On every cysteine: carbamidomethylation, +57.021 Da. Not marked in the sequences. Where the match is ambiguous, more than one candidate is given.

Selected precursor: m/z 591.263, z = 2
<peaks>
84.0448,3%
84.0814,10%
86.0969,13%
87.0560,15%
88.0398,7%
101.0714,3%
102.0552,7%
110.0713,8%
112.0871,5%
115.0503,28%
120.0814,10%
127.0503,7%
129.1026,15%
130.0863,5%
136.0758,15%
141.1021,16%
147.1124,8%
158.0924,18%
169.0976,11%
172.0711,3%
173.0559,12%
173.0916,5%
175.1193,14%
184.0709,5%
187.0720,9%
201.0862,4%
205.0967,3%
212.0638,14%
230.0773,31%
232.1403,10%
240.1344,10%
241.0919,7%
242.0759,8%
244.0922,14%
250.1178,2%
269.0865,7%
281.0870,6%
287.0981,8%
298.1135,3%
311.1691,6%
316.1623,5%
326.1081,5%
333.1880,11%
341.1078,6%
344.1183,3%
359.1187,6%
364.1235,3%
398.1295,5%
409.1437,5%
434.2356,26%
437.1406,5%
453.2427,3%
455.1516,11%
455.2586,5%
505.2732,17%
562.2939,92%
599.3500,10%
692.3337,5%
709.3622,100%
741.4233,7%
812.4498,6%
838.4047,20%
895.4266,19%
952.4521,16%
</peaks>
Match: GGDGGEFGATTGR, 99%
Modifications: none
Chemical formula: C47H72N16O20
Intensity explained: 72%
Bonds covered: 11 of 12
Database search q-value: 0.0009
Stretches of unproven order: none
Assignments: [(84.0448, "imm. E-H2O"), (87.0560, "a2"), (88.0398, "imm. D"), (102.0552, "imm. E"), (112.0871, "imm. R-NH3"), (115.0503, "b2"), (120.0814, "imm. F"), (158.0924, "y1-NH3"), (173.0559, "internal GD"), (173.0916, "internal AT"), (175.1193, "y1"), (187.0720, "internal GE"), (205.0967, "internal FG"), (212.0638, "b3-H2O"), (230.0773, "b3"), (232.1403, "y2"), (244.0922, "internal GGE"), (269.0865, "b4-H2O"), (287.0981, "b4"), (316.1623, "y3-NH3"), (326.1081, "b5-H2O"), (333.1880, "y3"), (344.1183, "b5"), (359.1187, "internal DGGE"), (434.2356, "y4"), (455.1516, "b6-H2O"), (505.2732, "y5"), (562.2939, "y6"), (692.3337, "y7-NH3"), (709.3622, "y7"), (838.4047, "y8"), (895.4266, "y9"), (952.4521, "y10")]

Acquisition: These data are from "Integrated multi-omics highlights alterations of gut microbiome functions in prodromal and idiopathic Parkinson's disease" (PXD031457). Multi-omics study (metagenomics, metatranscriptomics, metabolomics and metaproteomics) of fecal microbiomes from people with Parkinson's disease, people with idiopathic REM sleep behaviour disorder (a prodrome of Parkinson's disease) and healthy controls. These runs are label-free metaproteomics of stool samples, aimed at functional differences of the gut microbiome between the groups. Sample conditions: organism: human gut metagenome; material: feces. Digestion of the proteins employed trypsin. Source instrument: Q Exactive HF.